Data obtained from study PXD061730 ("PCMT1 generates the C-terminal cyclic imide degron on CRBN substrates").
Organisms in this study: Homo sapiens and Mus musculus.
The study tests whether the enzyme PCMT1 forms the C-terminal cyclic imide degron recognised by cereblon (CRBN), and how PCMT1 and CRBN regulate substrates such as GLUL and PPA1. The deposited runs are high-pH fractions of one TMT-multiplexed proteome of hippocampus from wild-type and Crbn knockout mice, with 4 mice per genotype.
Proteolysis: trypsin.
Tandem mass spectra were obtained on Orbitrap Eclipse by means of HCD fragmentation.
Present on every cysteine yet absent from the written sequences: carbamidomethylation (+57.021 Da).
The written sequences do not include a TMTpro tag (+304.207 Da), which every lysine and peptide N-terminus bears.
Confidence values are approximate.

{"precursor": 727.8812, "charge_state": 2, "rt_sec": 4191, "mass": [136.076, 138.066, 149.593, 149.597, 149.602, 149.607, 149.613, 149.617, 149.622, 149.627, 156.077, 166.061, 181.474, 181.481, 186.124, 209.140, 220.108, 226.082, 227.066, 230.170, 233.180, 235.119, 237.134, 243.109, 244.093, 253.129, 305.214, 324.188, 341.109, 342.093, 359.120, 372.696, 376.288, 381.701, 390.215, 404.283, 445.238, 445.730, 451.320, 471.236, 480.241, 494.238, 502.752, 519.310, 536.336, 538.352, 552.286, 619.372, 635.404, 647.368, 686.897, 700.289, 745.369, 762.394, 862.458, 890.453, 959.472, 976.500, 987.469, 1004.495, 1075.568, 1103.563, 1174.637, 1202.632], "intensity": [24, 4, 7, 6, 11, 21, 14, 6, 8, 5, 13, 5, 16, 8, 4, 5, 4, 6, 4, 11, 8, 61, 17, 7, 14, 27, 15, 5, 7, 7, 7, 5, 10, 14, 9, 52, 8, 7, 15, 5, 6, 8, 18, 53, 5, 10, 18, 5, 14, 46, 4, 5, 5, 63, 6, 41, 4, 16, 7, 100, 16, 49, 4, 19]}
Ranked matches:
1. VDQDQNVVHP 0.99
PTMs: only the fixed ones; Molecular formula: C56[13C]7H100N16[15N]2O21; Theoretical neutral mass: 1453.7486 Da; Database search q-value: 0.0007; Measured neutral mass: 1453.748 Da
Matched peaks:
253.129	y2
404.283	b1
519.310	b2
647.368	b3
762.394	b4
890.453	b5
1004.495	b6
1103.563	b7
1202.632	b8
235.119	y2-H2O
745.369	b4-NH3
987.469	b6-NH3
376.288	a1
619.372	a3
862.458	a5
976.500	a6
1075.568	a7
1174.637	a8
209.140	internal VH-CO
237.134	internal VH
243.109	internal QN
244.093	internal DQ
359.120	internal DQD
305.214	whole tag